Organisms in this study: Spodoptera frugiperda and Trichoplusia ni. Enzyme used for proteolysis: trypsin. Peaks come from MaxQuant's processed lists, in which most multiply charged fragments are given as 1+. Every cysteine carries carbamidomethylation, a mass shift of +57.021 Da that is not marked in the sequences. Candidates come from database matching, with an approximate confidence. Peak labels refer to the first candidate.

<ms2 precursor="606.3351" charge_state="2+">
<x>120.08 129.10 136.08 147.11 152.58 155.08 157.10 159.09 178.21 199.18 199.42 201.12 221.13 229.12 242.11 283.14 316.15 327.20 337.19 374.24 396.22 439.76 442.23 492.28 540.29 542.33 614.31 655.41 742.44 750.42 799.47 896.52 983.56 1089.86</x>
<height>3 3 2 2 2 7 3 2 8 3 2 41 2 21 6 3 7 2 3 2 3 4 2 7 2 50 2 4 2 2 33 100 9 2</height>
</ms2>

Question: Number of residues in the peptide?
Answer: It contains 12 residues.

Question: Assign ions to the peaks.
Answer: 896.52 -> y9; 542.33 -> y5; 201.12 -> a2; 799.47 -> y8; 229.12 -> b2; 983.56 -> y10; 492.28 -> y10++; 316.15 -> b3; 155.08 -> PG internal; 242.11 -> SPG internal; 655.41 -> y6; 439.76 -> y9-H2O++; 396.22 -> LPAN internal; 129.10 -> y1-H2O; 283.14 -> PAN internal; 742.44 -> y7; 147.11 -> y1; 374.24 -> y3

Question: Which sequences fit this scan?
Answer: {"DISPGSLPANLK": "99%"}

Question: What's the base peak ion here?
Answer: The peak at m/z 896.52 comes from y9, that is, the last 9 residues (PGSLPANLK), charge 1+.

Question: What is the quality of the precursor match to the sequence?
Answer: Since the calculated m/z is 606.3352, the error works out to -0.1 ppm.